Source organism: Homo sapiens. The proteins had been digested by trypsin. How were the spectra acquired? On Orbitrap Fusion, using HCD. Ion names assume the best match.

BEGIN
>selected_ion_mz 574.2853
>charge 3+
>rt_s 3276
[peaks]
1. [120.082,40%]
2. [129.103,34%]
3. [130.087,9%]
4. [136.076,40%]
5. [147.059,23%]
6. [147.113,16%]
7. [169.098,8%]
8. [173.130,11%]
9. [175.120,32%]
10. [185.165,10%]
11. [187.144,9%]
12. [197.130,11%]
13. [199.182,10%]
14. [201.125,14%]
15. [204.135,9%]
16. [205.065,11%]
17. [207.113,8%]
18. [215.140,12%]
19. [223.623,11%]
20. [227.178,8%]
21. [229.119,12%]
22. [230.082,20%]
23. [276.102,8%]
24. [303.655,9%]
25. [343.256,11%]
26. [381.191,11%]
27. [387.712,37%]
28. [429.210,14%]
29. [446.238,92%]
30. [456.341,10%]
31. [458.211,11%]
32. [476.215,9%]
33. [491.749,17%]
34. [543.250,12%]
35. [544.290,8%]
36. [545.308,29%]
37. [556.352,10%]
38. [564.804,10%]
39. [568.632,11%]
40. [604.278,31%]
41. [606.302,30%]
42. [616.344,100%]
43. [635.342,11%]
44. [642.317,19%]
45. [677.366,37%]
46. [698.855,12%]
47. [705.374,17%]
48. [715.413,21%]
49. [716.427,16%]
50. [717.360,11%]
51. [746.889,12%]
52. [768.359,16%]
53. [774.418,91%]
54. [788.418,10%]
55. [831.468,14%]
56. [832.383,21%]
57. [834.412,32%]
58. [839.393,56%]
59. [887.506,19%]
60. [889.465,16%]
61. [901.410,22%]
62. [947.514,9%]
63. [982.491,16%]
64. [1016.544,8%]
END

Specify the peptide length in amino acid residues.
Length: 15 residues.

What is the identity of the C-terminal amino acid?
Arginine (R).

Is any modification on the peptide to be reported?
Yes - oxidation on M1 and propionamide on C8.

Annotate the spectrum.
175.120: y1
446.238: y4
223.623: y4 2+
545.308: y5
616.344: y6
715.413: y7
889.465: y8
276.102: b2
476.215: b4
604.278: b5
717.360: b6
832.383: b7
429.210: y4-NH3
458.211: b4-H2O

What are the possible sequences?
M(ox)QSLQLDC(pam)VAVPSSR, 90%

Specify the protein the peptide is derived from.
Receptor-interacting serine/threonine-protein kinase 1 (RIPK1, Q13546), residues 318 to 332.

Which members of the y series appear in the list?
y1, y4, y5, y6, y7 and y8.

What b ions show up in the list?
b2, b4, b5, b6 and b7.